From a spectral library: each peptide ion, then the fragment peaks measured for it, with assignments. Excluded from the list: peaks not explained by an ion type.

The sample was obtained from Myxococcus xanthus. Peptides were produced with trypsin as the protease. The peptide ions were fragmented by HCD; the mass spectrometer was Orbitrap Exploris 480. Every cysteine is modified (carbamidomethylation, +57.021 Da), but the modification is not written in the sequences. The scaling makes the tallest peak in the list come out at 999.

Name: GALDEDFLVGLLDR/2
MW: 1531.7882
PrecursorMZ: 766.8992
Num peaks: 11
300.157 162 ALD internal
357.178 174 b4
360.106 143 DED internal
403.229 191 y3
573.335 999 y5
672.405 715 y6
785.484 663 y7
932.563 423 y8
1047.584 597 y9
1176.633 485 y10
1291.664 853 y11
ID confidence: secure, 99%